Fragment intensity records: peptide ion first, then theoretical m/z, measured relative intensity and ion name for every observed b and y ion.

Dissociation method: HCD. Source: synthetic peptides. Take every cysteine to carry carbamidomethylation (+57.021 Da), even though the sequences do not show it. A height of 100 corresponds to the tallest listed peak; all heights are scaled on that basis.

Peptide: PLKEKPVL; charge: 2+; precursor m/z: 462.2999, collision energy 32
132.1019, 14.00 y1;
211.1441, 35.01 b2;
231.1703, 7.00 y2;
328.2231, 40.99 y3;
339.2391, 8.00 b3;
347.2183, 9.00 b6++;
357.2314, 13.00 y6++;
396.7525, 60.01 b7++;
413.7735, 8.00 y7++;
456.3181, 23.00 y4;
468.2816, 11.00 b4;
585.3607, 23.00 y5;
596.3766, 18.01 b5;
713.4556, 100.00 y6;
826.5397, 45.00 y7

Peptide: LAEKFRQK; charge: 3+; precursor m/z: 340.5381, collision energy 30
147.1128, 9.00 y1;
185.1284, 8.00 b2;
275.1714, 3.00 y2;
289.6741, 8.00 y4++;
353.7216, 47.00 y5++;
418.2429, 28.00 y6++;
431.2725, 16.00 y3;
453.7614, 100.00 y7++;
578.3409, 99.02 y4;
706.4359, 52.00 y5;
835.4785, 7.00 y6

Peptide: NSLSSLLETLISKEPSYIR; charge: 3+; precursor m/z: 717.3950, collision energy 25
175.1190, 2.00 y1;
202.0822, 8.00 b2;
288.2030, 1.00 y2;
315.1663, 12.00 b3;
318.1792, 1.00 y5++;
402.1983, 3.00 b4;
490.2640, 2.00 y8++;
546.8060, 2.00 y9++;
603.3481, 2.00 y10++;
635.3511, 7.00 y5;
653.8719, 3.00 y11++;
718.3932, 8.00 y12++;
764.3937, 3.00 y6;
774.9352, 16.00 y13++;
831.4772, 6.00 y14++;
874.9933, 24.00 y15++;
892.4887, 2.00 y7;
918.5093, 100.00 y16++;
975.0513, 13.00 y17++;
979.5208, 4.00 y8;
1018.5673, 5.00 y18++;
1092.6047, 3.00 y9

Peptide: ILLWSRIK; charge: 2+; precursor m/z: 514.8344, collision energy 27
147.1128, 4.00 y1;
227.1754, 62.99 b2;
260.1969, 2.00 y2;
340.2595, 11.00 b3;
345.2083, 2.00 y5++;
401.7503, 56.98 y6++;
416.2980, 3.00 y3;
458.2924, 28.00 y7++;
503.3300, 24.00 y4;
526.3388, 2.00 b4;
689.4093, 62.99 y5;
769.4719, 3.00 b6;
802.4934, 100.00 y6;
882.5560, 7.00 b7;
915.5775, 13.00 y7